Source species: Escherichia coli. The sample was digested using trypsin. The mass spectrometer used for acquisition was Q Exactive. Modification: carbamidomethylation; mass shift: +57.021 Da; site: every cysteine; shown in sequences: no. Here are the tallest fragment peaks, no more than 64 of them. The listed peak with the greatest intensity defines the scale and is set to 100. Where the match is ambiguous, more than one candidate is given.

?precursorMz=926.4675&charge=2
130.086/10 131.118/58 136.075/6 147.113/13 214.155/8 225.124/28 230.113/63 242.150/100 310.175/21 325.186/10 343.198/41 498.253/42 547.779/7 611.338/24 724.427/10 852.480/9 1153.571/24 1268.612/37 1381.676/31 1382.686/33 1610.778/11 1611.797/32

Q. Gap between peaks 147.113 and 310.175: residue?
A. With a residue mass of 163.063, tyrosine (Y) matches the gap of 163.062.

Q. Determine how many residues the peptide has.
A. 16 residues in total.

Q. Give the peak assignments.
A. 130.086 (y1-17), 136.075 (Imm-Y), 147.113 (y1), 214.155 (a2), 225.124 (b2-17), 230.113 (int. QT), 242.150 (b2), 310.175 (y2), 325.186 (b3-18), 343.198 (b3), 498.253 (y4), 611.338 (y5), 724.427 (y6), 852.480 (y7), 1153.571 (y10), 1268.612 (y11), 1381.676 (y12), 1382.686 (y12 isotope), 1610.778 (y14)

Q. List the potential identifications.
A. IQTQLDADDQLLSTYK
Match probability: 99%